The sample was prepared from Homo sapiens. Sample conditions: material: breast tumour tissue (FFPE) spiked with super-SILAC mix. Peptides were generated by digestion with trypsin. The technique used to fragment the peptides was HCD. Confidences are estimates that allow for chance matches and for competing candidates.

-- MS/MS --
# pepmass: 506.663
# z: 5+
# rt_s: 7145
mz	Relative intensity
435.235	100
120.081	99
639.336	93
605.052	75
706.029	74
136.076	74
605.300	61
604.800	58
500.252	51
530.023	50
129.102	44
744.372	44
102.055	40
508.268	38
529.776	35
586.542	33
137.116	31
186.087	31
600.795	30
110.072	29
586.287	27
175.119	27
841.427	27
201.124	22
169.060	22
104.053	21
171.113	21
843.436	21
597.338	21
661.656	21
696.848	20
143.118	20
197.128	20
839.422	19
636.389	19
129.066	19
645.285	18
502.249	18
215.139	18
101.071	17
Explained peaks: 101.071 -> Imm-Q, 110.072 -> Imm-H, 136.076 -> Imm-Y, 143.118 -> a2+, 171.113 -> b2+, 175.119 -> y1+, 435.235 -> y3+, 639.336 -> y10++, 696.848 -> y11++, 706.029 -> y17+++, 744.372 -> y18+++, 841.427 -> y14-H2O++, 843.436 -> y7-H2O+
ID: LGQDPYRLGHDPYRLTPDPYR
Assignment confidence: 0.90
Elemental formula: C114H169N33O33 | Share of listed intensity explained: 38% | Bonds covered: 7 of 20 | Source protein: Protein SON (SON, P18583) | Species: Homo sapiens | Neutral mass: 2528.279 Da